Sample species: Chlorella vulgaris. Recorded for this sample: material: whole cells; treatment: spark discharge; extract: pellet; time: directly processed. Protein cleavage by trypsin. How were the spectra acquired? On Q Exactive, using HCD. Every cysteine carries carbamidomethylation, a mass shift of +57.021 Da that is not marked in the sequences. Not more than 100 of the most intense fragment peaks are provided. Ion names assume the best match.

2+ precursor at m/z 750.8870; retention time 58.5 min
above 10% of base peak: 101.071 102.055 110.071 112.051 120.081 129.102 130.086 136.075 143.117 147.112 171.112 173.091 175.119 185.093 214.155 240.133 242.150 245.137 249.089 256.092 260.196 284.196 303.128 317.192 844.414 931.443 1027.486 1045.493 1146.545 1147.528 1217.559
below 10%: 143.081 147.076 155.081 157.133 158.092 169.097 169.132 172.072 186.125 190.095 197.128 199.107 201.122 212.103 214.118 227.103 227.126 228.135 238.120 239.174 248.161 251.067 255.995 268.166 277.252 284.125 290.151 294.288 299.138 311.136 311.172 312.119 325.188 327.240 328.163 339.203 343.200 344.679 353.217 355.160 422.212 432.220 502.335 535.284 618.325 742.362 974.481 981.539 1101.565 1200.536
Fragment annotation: 175.119 -> y1, 317.192 -> y3, 432.220 -> y4, 618.325 -> y6, 844.414 -> y8, 931.443 -> y9, 1045.493 -> y10, 1146.545 -> y11, 1217.559 -> y12, 171.112 -> b2, 284.196 -> b3, 158.092 -> y1-NH3, 1027.486 -> y10-H2O, 1200.536 -> y12-NH3, 143.117 -> a2, 742.362 -> prec-NH3^2, 242.150 -> internal GLA, 303.128 -> internal TNS, 102.055 -> imm. E
Peptide call: LGLATNSPESVDAAR
Confidence: 99%
Close rivals: -
Molecular formula: C62H105N19O24 | Calculated monoisotopic mass: 1499.7580 Da | Mass error: +1.0 ppm | Share of listed intensity explained: 44% | Backbone bonds with an ion: 10 of 14 | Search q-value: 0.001 | Protein's organism: Chlorella vulgaris | Stretches of unproven order: L1-G2, P8-E9, S10-V11